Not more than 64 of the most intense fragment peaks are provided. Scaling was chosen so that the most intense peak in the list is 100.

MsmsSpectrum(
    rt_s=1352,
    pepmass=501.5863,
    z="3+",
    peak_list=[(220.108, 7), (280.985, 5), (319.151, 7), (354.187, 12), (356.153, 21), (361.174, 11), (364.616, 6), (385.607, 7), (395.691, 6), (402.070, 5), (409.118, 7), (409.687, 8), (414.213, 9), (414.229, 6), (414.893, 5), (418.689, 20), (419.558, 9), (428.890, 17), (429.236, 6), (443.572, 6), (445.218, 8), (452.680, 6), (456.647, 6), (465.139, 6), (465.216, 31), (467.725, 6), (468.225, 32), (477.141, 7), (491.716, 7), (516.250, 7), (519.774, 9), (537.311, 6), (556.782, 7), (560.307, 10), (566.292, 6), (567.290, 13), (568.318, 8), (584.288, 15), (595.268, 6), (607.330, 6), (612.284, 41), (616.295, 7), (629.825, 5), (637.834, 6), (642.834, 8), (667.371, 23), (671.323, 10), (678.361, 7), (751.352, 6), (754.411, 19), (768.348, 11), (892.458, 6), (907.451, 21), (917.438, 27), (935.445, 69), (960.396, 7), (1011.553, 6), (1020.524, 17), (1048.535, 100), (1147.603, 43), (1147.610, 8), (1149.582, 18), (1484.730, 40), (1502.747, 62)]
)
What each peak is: {"319.151": "b3-H2O", "356.153": "y3", "409.687": "b7-H2O²⁺", "418.689": "b7²⁺", "465.216": "b4", "468.225": "b8²⁺", "516.250": "b9-NH3²⁺", "519.774": "y9²⁺", "568.318": "y5", "595.268": "b5-NH3", "612.284": "b5", "642.834": "b11²⁺", "667.371": "y6", "678.361": "b12²⁺", "754.411": "y7", "907.451": "a8", "917.438": "b8-H2O", "935.445": "b8", "1020.524": "y9-H2O", "1048.535": "b9", "1147.603": "b10", "1149.582": "y10-NH3", "1502.747": "precursor"}
Leading candidate: HAQQFHSVLVHAE
Match probability: 99%
Modifications: none
Molecular formula: C67H99N21O19
Theoretical neutral mass: 1501.7426 Da
Precursor mass error: -3.7 ppm
Intensity explained: 64%
Residues whose order the peaks leave open: H1-Q4

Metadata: Organism(s): Caulobacter vibrioides NA1000. Sample conditions: strain: NA1000; medium: PYE. Proteins were cut into peptides with trypsin. What were the spectra measured on? timsTOF Pro.